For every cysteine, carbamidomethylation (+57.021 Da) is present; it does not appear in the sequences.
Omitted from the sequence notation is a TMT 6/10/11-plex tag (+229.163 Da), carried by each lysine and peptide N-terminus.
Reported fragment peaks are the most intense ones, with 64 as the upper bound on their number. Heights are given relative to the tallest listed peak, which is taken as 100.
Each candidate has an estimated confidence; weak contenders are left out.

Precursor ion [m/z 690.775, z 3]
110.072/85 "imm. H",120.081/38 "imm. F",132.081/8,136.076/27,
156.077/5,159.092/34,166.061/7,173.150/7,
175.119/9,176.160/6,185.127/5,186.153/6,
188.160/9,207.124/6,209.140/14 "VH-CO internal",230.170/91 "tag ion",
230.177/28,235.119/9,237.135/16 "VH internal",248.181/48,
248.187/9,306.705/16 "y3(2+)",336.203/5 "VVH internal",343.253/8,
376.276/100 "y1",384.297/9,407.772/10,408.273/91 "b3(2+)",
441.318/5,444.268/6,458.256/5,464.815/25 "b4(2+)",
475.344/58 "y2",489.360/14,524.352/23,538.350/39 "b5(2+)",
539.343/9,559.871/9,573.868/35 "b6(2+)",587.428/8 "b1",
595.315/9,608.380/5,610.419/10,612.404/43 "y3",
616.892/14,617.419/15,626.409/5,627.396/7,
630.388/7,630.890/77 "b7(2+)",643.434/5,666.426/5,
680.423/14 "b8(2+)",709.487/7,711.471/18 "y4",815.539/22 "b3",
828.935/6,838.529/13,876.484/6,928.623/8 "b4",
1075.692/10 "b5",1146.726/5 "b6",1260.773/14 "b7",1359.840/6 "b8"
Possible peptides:
#1 KLDLFANVVHVK (0.99)
Modified residues: only the fixed ones
Chemical formula: C89[13C]12H167N20[15N]3O22
Calculated monoisotopic mass: 2069.2970 Da
Order not shown by the fragments: L2-D3

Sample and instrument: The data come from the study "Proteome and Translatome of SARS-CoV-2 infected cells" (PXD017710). The sample comes from Homo sapiens. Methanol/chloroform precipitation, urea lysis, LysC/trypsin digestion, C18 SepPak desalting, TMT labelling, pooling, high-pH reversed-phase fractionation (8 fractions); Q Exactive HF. The digestion used trypsin. Recorded with HCD fragmentation (instrument: Q Exactive HF).